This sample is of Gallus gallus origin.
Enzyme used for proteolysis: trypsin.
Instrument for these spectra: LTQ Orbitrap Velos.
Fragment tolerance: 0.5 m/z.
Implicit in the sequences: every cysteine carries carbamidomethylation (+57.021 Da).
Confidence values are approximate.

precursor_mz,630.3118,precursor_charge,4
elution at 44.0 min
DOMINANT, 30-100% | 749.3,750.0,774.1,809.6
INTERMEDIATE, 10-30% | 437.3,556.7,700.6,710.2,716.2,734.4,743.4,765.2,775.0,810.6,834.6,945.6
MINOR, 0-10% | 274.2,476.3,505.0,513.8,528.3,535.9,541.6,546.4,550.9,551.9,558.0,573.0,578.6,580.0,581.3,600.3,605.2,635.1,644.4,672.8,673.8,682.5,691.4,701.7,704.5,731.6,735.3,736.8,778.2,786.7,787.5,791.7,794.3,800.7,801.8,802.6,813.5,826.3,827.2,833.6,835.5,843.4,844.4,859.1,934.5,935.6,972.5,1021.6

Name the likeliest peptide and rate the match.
{"CLVEKGDVAFIQHSTVEENTGGK": "secure, 99%"}

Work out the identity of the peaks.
[(749.3, "b13(2+) or y21(3+)"), (774.1, "y14(2+)"), (809.6, "y15(2+)"), (700.6, "y13(2+)"), (716.2, "y20(3+) or y7-H2O"), (765.2, "y14-H2O(2+)"), (734.4, "y7"), (710.2, "y20-H2O(3+)"), (834.6, "b15-H2O(2+)"), (580.0, "y11(2+)"), (859.1, "y16(2+)"), (635.1, "y12-H2O(2+)"), (934.5, "y9"), (972.5, "b9"), (1021.6, "y10"), (735.3, "y7 M+1"), (274.2, "b2"), (476.3, "y5")]

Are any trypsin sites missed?
Missed after K5; count 1.

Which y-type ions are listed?
y5, y7, y9, y10, y11, y13, y14, y15 and y16.

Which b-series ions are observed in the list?
b2 and b9.